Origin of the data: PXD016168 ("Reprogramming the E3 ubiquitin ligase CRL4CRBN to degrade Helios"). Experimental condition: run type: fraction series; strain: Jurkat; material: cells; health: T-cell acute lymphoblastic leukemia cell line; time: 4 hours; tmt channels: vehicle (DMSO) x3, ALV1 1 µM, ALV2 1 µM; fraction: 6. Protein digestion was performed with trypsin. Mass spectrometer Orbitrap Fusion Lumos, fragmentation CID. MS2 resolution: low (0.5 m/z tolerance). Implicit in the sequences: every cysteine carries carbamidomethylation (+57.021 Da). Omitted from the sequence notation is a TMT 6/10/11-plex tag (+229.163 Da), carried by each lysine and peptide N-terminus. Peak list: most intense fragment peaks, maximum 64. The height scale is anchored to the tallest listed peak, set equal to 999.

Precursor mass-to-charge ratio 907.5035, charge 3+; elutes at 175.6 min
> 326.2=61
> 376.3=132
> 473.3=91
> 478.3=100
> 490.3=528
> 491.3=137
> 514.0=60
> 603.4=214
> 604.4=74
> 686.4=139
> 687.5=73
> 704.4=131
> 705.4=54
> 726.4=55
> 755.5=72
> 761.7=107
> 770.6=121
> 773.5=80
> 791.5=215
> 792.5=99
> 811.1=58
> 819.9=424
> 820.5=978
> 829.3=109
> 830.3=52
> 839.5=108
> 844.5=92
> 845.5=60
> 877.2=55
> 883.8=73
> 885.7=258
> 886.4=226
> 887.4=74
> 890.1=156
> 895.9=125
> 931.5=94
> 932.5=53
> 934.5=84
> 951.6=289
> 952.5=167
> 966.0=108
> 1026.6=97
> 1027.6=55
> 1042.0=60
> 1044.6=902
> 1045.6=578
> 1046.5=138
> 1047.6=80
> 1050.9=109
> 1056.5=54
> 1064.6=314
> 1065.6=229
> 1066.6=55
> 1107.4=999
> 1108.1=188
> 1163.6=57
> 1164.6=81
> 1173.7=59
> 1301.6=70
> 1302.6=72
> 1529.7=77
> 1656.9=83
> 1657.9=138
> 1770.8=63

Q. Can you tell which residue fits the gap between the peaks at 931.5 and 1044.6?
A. A residue mass of 113.1, that of leucine or isoleucine (L/I), matches the observed gap of 113.1.

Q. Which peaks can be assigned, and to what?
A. 376.3 y1 | 490.3 y2 | 603.4 y3 | 704.4 y4 | 791.5 y5 | 951.6 y6 | 1064.6 y7 | 1163.6 y8 | 895.9 y14++ | 686.4 b4 | 844.5 b6 | 931.5 b7 | 1044.6 b8 | 1656.9 b14 | 829.3 b14++ | 885.7 b15++ | 473.3 y2-NH3 | 934.5 y6-NH3 | 755.5 b5-H2O | 1026.6 b8-H2O | 770.6 b13-H2O++ | 819.9 b14-H2O++ | 1107.4 b19-H2O++ | 491.3 y2 isotope | 604.4 y3 isotope | 705.4 y4 isotope | 792.5 y5 isotope | 845.5 b6 isotope | 932.5 b7 isotope | 952.5 y6 isotope | 1045.6 b8 isotope | 1065.6 y7 isotope

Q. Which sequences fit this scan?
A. NQTLSASLPLDSTVICSTINK
P(correct): 0.99